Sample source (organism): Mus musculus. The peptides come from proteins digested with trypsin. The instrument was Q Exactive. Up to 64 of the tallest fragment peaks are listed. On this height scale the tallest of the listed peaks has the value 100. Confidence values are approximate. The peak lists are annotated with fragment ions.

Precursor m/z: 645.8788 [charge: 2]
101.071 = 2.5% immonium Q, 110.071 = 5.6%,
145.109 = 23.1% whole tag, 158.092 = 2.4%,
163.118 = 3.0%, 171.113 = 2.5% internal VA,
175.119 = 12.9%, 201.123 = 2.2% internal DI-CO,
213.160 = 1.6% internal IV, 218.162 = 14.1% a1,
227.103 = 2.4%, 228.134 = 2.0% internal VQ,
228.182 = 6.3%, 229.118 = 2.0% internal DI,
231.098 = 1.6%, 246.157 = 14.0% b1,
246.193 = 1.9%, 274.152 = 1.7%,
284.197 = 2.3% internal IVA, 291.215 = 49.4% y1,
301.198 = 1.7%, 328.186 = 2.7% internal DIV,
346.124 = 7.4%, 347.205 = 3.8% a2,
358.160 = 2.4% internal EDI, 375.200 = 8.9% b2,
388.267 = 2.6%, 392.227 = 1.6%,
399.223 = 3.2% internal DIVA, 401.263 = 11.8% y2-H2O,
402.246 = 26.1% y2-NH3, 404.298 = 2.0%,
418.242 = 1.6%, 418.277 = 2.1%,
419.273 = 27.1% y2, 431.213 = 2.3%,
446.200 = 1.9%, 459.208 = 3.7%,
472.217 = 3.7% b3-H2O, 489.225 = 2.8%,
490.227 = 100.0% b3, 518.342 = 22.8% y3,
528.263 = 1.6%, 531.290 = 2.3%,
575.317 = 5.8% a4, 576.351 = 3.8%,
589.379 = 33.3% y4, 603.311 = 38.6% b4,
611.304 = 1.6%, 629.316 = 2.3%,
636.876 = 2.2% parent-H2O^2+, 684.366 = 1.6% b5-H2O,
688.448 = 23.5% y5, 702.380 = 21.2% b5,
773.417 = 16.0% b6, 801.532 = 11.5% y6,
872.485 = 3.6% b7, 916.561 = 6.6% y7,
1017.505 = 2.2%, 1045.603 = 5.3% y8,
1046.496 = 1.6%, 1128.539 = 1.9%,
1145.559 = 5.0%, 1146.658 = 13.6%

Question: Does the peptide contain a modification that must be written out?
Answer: Yes: an iTRAQ 4-plex tag on the N-terminus and an iTRAQ 4-plex tag on K9.

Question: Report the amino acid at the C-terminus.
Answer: That is lysine (K).

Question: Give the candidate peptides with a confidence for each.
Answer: (+144.10)-TEDIVAVQK(+144.10) (99%)

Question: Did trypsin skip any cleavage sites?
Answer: No missed sites.

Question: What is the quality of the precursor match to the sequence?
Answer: The error is -0.3 ppm, given a calculated m/z of 645.8790.

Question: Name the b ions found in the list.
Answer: b1, b2, b3, b4, b5, b6 and b7.

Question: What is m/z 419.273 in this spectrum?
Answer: The ion at m/z 419.273 is y2, corresponding to the last 2 residues (QK), charge 1+.